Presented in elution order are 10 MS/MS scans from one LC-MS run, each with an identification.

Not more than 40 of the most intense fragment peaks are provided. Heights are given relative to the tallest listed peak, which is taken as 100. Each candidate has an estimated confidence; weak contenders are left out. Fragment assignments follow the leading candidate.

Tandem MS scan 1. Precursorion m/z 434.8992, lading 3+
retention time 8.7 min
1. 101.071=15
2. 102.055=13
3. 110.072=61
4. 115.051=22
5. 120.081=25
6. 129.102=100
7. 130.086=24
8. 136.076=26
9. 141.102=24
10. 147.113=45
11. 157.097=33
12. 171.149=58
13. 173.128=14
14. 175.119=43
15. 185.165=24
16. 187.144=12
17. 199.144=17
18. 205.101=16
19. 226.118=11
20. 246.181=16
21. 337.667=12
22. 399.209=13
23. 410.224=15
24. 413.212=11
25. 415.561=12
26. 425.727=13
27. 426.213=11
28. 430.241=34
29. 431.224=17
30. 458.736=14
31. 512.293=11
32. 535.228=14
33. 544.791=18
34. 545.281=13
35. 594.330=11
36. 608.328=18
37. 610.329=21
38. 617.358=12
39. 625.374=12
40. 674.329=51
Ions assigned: a(2) = 171.149, y(1) = 175.119, b(2) = 199.144, y(6) 2+ = 337.667, y(4)-NH3 = 413.212, y(4) = 430.241, internal STK[GG] = 431.224, y(7) 2+ = 458.736, y(6)-CH4SO = 610.329, y(6) = 674.329
Putative peptide: VVSTK[GG]PM[Oxidation]PGTR 0.99
Monoisotopic mass: 1301.6762 Da
Matched intensity: 30%
Observed mass: 1301.676 Da
Residues whose order the peaks leave open: S3-T4, P6-M7, P8-T10

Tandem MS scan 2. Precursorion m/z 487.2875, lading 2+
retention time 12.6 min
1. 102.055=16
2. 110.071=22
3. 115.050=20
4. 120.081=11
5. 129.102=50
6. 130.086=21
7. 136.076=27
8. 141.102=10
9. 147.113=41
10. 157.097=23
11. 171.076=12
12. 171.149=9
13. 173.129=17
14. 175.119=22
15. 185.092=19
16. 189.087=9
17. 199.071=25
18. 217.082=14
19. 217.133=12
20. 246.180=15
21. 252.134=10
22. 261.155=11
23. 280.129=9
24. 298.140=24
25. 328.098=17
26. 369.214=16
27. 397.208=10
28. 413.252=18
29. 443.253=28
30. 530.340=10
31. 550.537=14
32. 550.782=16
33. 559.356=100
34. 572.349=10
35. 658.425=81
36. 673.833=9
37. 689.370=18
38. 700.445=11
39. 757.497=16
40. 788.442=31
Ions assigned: a(1) = 102.055, y(1)-H2O = 129.102, y(1)-NH3 = 130.086, y(1) = 147.113, a(2) = 189.087, b(2)-H2O = 199.071, b(2) = 217.082, y(2) = 246.180, b(3)-H2O = 298.140, b(4)-H2O = 397.208, internal VAK[GG] = 413.252, y(4) = 559.356, y(5) = 658.425, y(6) = 757.497
Putative peptide: ESVVAK[GG]VK 0.99
Monoisotopic mass: 972.5604 Da
Matched intensity: 51%
Observed mass: 972.560 Da
Residues whose order the peaks leave open: E1-S2, A5-K6

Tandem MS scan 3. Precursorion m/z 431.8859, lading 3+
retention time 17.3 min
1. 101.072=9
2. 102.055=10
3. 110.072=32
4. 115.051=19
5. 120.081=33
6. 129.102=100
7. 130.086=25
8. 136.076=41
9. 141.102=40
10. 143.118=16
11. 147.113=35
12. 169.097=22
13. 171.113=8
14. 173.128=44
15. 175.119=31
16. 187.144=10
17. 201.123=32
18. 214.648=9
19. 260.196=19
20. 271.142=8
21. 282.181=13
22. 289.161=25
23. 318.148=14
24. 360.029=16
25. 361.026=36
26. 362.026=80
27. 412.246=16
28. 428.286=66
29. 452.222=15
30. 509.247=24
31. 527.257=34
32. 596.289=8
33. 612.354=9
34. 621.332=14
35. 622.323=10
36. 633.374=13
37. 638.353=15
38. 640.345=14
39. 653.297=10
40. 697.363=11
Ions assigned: imm. E = 102.055, imm. Y = 136.076, y(1) = 175.119, y(3) = 289.161, y(7)-H2O 2+ = 318.148, y(4) = 452.222, y(5) = 509.247, b(5) = 527.257, y(6) = 596.289, b(6)-H2O = 622.323, b(6) = 640.345, y(7) = 653.297, b(7) = 697.363
Putative peptide: RPESGLGSGYGGR isolated at M+1 0.90
Monoisotopic mass: 1291.6269 Da
Matched intensity: 25%
Observed mass: 1292.636 Da (M+1 peak)
Residues whose order the peaks leave open: R1-G5

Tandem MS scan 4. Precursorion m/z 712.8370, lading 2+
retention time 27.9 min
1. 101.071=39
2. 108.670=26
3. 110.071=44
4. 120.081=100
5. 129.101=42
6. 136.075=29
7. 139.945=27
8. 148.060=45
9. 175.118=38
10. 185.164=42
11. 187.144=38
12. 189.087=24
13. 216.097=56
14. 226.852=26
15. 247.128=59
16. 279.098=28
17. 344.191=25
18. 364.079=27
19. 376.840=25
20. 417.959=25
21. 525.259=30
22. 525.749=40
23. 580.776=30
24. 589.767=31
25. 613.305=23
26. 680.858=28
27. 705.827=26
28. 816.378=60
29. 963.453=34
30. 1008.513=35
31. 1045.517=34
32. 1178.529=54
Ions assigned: imm. Q = 101.071, imm. F = 120.081, y(1) = 148.060, internal SQ = 216.097, y(2) = 247.128, b(2) = 344.191, b(10) 2+ = 525.749, b(11)-H2O 2+ = 580.776, b(11) 2+ = 589.767, b(8) = 816.378, b(9) = 963.453, b(11) = 1178.529
Putative peptide: TK[GG]AETGGGFSQVE 0.99
Monoisotopic mass: 1423.6579 Da
Matched intensity: 48%
Observed mass: 1423.659 Da
Residues whose order the peaks leave open: T1-K2, A3-G8

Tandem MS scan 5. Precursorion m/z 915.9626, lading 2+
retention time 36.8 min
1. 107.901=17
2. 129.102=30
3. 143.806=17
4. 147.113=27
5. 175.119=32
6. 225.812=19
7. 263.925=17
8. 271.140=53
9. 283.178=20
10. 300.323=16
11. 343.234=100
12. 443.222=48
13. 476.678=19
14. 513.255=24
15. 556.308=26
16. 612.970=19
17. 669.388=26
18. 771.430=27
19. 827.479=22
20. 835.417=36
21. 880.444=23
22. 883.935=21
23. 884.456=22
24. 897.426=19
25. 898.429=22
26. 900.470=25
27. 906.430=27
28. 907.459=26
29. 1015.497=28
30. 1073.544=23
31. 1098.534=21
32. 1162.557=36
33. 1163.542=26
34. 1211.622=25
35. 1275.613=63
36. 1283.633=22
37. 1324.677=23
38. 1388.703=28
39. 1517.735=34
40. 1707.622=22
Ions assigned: y(1)-H2O = 129.102, y(1) = 147.113, y(3) = 343.234, b(3) = 443.222, b(4) = 556.308, b(5) = 669.388, y(7) = 771.430, y(14) 2+ = 880.444, y(8) = 900.470, prec-NH3 2+ = 907.459, y(9) = 1015.497, y(10)-CH4SO = 1098.534, y(11)-CH4SO = 1211.622, y(11) = 1275.613, y(12) = 1388.703, y(13) = 1517.735
Putative peptide: AK[GG]EILM[Oxidation]DESNVQPVK 0.99
Monoisotopic mass: 1829.9193 Da
Matched intensity: 49%
Observed mass: 1829.911 Da
Residues whose order the peaks leave open: S9-Q12, P13-V14

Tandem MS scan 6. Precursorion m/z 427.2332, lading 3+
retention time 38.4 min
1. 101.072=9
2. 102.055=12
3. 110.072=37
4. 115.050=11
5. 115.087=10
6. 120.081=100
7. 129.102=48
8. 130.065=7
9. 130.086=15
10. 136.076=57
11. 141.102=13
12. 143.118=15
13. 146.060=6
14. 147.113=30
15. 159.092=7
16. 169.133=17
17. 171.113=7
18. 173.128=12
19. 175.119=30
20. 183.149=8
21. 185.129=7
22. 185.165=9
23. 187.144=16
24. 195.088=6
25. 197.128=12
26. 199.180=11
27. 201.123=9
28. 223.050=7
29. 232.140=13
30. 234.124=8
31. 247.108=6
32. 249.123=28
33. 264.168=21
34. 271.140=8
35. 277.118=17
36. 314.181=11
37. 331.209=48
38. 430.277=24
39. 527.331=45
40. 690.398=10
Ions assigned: imm. E = 102.055, imm. F = 120.081, imm. Y = 136.076, internal PV-CO = 169.133, y(1) = 175.119, internal PV = 197.128, y(2) = 232.140, a(2) = 249.123, y(5) 2+ = 264.168, b(2) = 277.118, y(3)-NH3 = 314.181, y(3) = 331.209, y(4) = 430.277, y(5) = 527.331, y(6) = 690.398
Putative peptide: FEAK[GG]YPVVGR 0.99
Monoisotopic mass: 1278.6721 Da
Matched intensity: 58%
Protein's organism: Arabidopsis thaliana
Observed mass: 1278.678 Da
Residues whose order the peaks leave open: F1-E2, A3-K4

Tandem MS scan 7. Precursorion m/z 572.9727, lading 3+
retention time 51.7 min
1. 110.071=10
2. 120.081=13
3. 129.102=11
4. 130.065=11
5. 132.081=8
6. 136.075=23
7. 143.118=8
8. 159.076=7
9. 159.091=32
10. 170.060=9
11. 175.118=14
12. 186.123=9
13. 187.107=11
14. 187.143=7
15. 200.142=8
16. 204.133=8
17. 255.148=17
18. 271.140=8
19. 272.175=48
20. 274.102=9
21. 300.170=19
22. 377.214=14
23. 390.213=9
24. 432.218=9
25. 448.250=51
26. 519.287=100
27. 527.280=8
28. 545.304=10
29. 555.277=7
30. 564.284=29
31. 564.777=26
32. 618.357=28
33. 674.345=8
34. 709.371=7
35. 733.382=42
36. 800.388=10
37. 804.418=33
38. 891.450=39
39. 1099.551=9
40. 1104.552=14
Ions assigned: internal SA = 159.076, imm. W = 159.091, y(1) = 175.118, internal VS = 187.107, a(2) = 272.175, internal SAD = 274.102, b(2) = 300.170, y(3) = 377.214, y(4) = 448.250, y(5) = 519.287, y(6) = 618.357, y(13) 2+ = 709.371, y(7) = 733.382, y(8) = 804.418, y(9) = 891.450, b(9) = 1099.551, y(11) = 1104.552
Putative peptide: WLAK[GG]NVSADVAATTR 0.99
Monoisotopic mass: 1715.8955 Da
Matched intensity: 64%
Protein's organism: Arabidopsis thaliana
Observed mass: 1715.896 Da
Residues whose order the peaks leave open: W1-L2, A3-K4, N5-V6

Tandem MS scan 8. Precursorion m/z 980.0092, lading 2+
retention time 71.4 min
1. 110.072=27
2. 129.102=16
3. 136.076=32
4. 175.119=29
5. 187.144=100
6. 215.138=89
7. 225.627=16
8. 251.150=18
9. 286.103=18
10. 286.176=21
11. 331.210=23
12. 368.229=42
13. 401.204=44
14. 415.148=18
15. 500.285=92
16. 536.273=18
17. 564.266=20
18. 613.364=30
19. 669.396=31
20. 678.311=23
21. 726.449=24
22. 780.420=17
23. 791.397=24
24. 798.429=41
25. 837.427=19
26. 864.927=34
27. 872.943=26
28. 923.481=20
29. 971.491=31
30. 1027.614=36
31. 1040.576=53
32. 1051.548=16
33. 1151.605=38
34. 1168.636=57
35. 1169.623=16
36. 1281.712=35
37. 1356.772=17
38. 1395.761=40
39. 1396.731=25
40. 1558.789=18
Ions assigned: y(1) = 175.119, b(3) = 286.103, b(4) = 415.148, y(4) = 500.285, y(5) = 613.364, y(6) = 726.449, prec-NH3 2+ = 971.491, y(9) = 1027.614, y(11) = 1356.772
Putative peptide: [Acetyl]-GDAESTSK[GG]TSLLLPVER 0.99
Monoisotopic mass: 1957.9956 Da
Matched intensity: 23%
Observed mass: 1958.004 Da
Residues whose order the peaks leave open: G1-A3, S5-T6, S7-K8, T9-L11, P14-E16

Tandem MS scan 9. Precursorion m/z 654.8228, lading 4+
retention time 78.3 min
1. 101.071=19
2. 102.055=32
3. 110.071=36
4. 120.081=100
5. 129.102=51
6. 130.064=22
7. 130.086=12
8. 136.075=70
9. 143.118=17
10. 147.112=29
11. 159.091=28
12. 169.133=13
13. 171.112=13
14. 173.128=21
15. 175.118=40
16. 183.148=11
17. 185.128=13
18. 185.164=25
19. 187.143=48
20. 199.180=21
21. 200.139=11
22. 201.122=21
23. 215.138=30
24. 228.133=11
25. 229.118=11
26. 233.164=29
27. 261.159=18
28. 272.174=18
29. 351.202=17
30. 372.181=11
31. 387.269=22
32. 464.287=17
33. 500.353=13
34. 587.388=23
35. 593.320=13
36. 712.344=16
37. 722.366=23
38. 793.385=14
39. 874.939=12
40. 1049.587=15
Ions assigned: imm. Q = 101.071, imm. E = 102.055, y(1)-H2O = 129.102, y(1)-NH3 = 130.086, y(1) = 147.112, b(4) = 351.202, b(5) = 464.287, b(6) = 593.320, y(11) 2+ = 712.344, b(7) = 722.366, y(5) = 793.385
Putative peptide: PGPVIEEVNEEALM[Oxidation]DAIK[GG]EQM[Oxidation]K 0.90
Monoisotopic mass: 2615.2459 Da
Matched intensity: 25%
Protein's organism: Arabidopsis thaliana
Observed mass: 2615.262 Da
Residues whose order the peaks leave open: P1-V4, V8-E11, A12-I17, K18-M21

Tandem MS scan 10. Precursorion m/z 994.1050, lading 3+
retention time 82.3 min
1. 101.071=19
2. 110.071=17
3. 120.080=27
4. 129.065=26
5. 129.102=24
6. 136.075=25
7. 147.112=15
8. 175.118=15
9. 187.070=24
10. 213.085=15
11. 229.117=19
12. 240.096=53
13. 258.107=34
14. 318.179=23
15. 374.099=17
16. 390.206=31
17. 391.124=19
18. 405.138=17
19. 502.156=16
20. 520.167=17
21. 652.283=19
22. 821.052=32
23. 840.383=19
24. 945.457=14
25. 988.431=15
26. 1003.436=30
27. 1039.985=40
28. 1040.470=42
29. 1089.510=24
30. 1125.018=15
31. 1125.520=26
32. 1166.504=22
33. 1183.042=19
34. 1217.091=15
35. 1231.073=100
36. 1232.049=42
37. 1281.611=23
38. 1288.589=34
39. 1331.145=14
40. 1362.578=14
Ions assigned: imm. Q = 101.071, imm. H = 110.071, imm. F = 120.080, imm. Y = 136.075, y(1) = 175.118, internal DA = 187.070, internal DP = 213.085, internal VE = 229.117, b(2)-H2O = 240.096, b(2) = 258.107, internal AFV = 318.179, y(3) = 390.206, internal QM[Oxidation]D = 391.124, b(3) = 405.138, b(4)-H2O = 502.156, b(4) = 520.167, y(10) 2+ = 652.283, y(7) = 840.383, prec-NH3 3+ = 988.431, y(8) = 1003.436, y(16) 2+ = 1039.985, y(17) 2+ = 1089.510, y(18) 2+ = 1125.018, y(18) 2+ M+1 = 1125.520, y(9) = 1166.504, y(20) 2+ = 1231.073, y(21) 2+ = 1288.589
Putative peptide: [Acetyl]-SQM[Oxidation]DPDAVSK[GG]AFVEHYYSTFDTNR 0.99
Monoisotopic mass: 2979.2981 Da
Matched intensity: 71%
Protein's organism: Arabidopsis thaliana
Observed mass: 2979.293 Da
Residues whose order the peaks leave open: S1-Q2, P5-D6, S9-E14, S18-D21, T22-N23

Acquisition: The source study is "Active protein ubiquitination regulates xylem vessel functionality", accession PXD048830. Material from Arabidopsis thaliana was analysed. The sample: material: seedling; treatment: dexamethasone (DEX); dose: 10 uM; time: 6 h; medium: Murashige and Skoog medium; extract: ubiquitin remnant (K-ε-GG) peptide immunoprecipitation. The proteins had been digested by trypsin. The spectra come from Q Exactive Plus, and fragmentation was by HCD.